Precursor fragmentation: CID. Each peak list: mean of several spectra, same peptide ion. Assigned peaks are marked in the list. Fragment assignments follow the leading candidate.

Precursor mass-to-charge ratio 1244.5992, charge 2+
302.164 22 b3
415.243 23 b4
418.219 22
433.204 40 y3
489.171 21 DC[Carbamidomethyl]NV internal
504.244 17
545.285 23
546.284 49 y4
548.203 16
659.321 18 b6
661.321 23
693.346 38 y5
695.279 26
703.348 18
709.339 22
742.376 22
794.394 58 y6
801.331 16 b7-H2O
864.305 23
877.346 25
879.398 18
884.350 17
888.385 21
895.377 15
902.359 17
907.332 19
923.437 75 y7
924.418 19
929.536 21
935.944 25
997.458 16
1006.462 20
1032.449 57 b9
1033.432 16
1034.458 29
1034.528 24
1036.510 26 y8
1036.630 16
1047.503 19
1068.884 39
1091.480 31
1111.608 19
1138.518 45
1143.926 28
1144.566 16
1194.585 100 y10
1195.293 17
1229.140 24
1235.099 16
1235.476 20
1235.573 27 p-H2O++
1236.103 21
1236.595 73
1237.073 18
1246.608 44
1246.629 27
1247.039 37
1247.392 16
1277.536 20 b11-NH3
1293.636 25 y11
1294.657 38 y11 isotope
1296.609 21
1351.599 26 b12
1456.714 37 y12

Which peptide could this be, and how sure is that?
ITSIEDC[Carbamidomethyl]NVYVGTLETFIEER (99%)